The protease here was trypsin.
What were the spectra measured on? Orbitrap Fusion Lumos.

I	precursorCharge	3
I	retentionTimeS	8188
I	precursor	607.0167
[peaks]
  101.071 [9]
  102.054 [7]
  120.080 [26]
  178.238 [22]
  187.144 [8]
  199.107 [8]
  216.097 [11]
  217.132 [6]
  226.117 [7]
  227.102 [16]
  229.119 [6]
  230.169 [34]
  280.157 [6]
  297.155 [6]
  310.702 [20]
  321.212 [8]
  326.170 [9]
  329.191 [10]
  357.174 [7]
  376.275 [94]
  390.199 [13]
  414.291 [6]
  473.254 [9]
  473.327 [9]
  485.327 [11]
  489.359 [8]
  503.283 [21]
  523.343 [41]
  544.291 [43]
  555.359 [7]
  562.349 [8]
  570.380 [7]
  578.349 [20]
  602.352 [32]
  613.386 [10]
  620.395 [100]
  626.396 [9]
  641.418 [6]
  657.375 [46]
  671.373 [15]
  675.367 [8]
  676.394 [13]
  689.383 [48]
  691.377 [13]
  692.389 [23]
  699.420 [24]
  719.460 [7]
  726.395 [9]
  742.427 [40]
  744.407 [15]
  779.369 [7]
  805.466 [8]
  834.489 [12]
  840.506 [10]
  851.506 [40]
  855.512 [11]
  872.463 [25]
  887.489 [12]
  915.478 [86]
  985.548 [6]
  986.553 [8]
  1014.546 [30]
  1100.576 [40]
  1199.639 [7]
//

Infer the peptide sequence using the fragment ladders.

The precursor's neutral mass is 1818.028 Da, given m/z 607.0167 and charge 3+.

Take water plus a proton (19.018) as the start and read the y series from the C-terminus:
y1 376.275: +357.257 = K(+229.16)
y2 523.343: +147.068 = F
y3 620.395: +97.052 = P
y4 719.460: +99.065 = V
y5 834.489: +115.029 = D
Gap from the last y ion to MH+: 984.55 = an open gap

Here is the b series, read from the N-terminus and starting from a proton (1.007):
b2 473.254: +472.247 = a gap consistent with D + Q, or E + N, or G + W, after taking off the terminal +229.16
b3 544.291: +71.037 = A
b4 657.375: +113.084 = L/I
b5 744.407: +87.032 = S
b6 872.463: +128.056 = Q
b7 985.548: +113.085 = L/I
b8 1100.576: +115.028 = D
b9 1199.639: +99.063 = V
MH+ less water exceeds the last b ion by 601.39, corresponding to an open gap

That gives [472.247 Da]ALSQLDVPFK[TMT6plex]; these steps do not settle the rest. Read L as L or I.

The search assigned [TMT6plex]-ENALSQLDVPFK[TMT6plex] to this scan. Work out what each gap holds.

472.247: [TMT6plex]-EN, 472.248 by calculation
Peptide mass: 1818.029 Da (calculated).

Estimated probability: 99%
Labelled peaks:
y(3): 620.395
y(1): 376.275
b(4): 657.375
b(3): 544.291
y(2): 523.343
b(8): 1100.576
cleaved tag: 230.169
immonium F: 120.080
b(6): 872.463
y(3) 2+: 310.702
b(5): 744.407
y(5): 834.489
int(SQ): 216.097
immonium Q: 101.071
b(5)-H2O: 726.395
b(2): 473.254
immonium E: 102.054
b(9): 1199.639
int(QLD): 357.174
y(4): 719.460
b(7): 985.548
int(LD): 229.119
Probable co-eluting peptide: [TMT6plex]-ALAQEILPQAPIAVR (3+), giving b(2) 414.291, b(3) 485.327, y(5) 555.359, b(4) 613.386, y(6) 626.396, b(5) 742.427, y(8) 851.506, b(6) 855.512